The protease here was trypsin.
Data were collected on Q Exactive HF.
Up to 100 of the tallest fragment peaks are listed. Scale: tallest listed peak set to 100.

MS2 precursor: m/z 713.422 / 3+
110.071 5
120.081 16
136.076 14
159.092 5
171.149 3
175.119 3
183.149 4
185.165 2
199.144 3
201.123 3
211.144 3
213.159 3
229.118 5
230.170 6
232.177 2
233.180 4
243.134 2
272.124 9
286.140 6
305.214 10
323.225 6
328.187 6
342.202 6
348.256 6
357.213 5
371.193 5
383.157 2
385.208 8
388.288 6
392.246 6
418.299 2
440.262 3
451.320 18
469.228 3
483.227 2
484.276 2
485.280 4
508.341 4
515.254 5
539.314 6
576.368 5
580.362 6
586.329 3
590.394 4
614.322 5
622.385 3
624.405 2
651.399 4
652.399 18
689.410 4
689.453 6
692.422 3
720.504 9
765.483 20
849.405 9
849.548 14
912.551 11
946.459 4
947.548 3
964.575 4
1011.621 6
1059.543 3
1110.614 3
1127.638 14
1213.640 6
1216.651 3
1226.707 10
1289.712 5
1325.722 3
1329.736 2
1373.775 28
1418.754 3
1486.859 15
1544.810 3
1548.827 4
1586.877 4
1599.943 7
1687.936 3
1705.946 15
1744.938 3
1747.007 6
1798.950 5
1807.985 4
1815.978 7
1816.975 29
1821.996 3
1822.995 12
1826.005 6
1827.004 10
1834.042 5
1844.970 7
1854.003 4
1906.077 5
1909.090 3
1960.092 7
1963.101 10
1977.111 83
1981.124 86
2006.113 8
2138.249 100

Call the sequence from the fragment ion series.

Precursor: m/z 713.422; charge: 3+; neutral mass: 2137.244 Da.

y series from the C-terminal end, starting value H2O + H+ (19.018):
y1 451.320: +432.302 = K(+304.21)
y3 720.504: +269.184 = a gap that fits L/I + R (order open)
y4 849.548: +129.044 = E
y5 964.575: +115.027 = D
y6 1127.638: +163.063 = Y
y7 1226.707: +99.069 = V
y8 1373.775: +147.068 = F
y9 1486.859: +113.084 = L/I
y10 1599.943: +113.084 = L/I
y11 1747.007: +147.064 = F
Final y -> MH+: 391.24 = S with the terminal +304.21

b series from the N-terminal end, starting value H+ (1.007):
b1 392.246: +391.239 = S with the terminal +304.21
b2 539.314: +147.068 = F
b3 652.399: +113.085 = L/I
b4 765.483: +113.084 = L/I
b5 912.551: +147.068 = F
b6 1011.621: +99.070 = V
b8 1289.712: +278.091 = a gap that fits D + Y, or F + M, or M + M(+15.99) (order open)
b9 1418.754: +129.042 = E
b11 1687.936: +269.182 = a gap that fits L/I + R (order open)
Final b -> MH+ less water: 432.30 = K(+304.21)

Reading, N- to C-terminus: [TMTpro]-SFLLFVYDE[269.182]K[TMTpro] (unresolved stretches are given as masses). I and L are not distinguished.

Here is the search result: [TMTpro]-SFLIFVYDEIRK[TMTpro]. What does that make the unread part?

The gap of 269.182 is IR, calculated 269.185.
The peptide's calculated mass is 2137.243 Da.

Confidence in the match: 99%
Ions assigned: [(451.320, "y1"), (720.504, "y3"), (849.548, "y4"), (964.575, "y5"), (1127.638, "y6"), (1226.707, "y7"), (1373.775, "y8"), (1486.859, "y9"), (1599.943, "y10"), (1747.007, "y11"), (392.246, "b1"), (539.314, "b2"), (652.399, "b3"), (765.483, "b4"), (912.551, "b5"), (1011.621, "b6"), (1289.712, "b8"), (1418.754, "b9"), (1687.936, "b11"), (590.394, "y2-NH3"), (947.548, "y5-NH3"), (1110.614, "y6-NH3"), (624.405, "a3"), (2138.249, "precursor"), (120.081, "immonium F"), (136.076, "immonium Y"), (305.214, "tag ion")]